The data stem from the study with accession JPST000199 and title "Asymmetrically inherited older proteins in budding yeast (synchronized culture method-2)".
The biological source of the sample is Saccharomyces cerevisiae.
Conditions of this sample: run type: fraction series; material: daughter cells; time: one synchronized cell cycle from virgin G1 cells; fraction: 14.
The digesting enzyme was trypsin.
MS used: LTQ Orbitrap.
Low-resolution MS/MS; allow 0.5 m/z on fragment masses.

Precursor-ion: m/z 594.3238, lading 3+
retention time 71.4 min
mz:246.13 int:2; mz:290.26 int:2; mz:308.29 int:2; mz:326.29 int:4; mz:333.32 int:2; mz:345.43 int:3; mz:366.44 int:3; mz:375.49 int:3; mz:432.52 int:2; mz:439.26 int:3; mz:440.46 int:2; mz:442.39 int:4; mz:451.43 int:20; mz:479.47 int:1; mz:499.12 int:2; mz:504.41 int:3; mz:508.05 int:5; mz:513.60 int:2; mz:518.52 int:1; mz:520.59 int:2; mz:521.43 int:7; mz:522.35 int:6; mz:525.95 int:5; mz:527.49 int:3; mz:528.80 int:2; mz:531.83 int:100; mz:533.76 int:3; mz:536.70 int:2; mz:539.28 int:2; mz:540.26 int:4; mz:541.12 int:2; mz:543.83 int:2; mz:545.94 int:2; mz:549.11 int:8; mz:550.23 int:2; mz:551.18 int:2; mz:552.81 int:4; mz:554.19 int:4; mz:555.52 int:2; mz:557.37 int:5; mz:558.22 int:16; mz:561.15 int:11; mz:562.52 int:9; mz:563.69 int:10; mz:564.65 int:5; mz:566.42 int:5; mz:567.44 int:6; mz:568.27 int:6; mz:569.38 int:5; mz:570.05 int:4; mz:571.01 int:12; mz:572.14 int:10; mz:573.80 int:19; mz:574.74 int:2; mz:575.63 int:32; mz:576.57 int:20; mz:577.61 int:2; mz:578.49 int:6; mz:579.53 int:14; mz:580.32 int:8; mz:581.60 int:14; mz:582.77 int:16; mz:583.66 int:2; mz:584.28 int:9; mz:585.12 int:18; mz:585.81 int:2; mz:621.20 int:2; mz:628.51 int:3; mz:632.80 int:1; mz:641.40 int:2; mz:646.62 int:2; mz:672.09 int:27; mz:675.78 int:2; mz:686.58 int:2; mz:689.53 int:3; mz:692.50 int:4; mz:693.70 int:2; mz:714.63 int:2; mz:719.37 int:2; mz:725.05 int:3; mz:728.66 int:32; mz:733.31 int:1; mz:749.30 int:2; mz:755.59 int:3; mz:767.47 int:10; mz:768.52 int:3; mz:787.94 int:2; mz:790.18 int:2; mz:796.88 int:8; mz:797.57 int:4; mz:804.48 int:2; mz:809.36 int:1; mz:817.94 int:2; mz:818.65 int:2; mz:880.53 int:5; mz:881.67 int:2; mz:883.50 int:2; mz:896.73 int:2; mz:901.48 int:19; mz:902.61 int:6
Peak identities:
m/z 561.15: y4
m/z 689.53: y5 +K
m/z 901.48: y7 +PD
m/z 451.43: y7++
m/z 672.09: y11++
m/z 728.66: y12++ +L
m/z 796.88: y13++ +H
m/z 531.83: y13+++
m/z 326.29: b3 +TSH
m/z 439.26: b4 +L
m/z 767.47: b7 +SLQ
m/z 880.53: b8 +I
m/z 768.52: b7 13C
m/z 881.67: b8 13C
m/z 902.61: y7 13C
Rank 1: TSHLSLQIPDKEVWK
Probability correct: 99%
PTMs: none
Elemental formula: C81H129N21O24
Theoretical neutral mass: 1779.9519 Da
Precursor mass error: -1.3 ppm
Bonds covered: 7 of 14
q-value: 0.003
Source protein: Mannosyl-oligosaccharide glucosidase (CWH41, P53008)
Observed mass: 1779.950 Da
Residues the ladder does not order: T1-S2, S5-Q7, P9-D10, E12-K15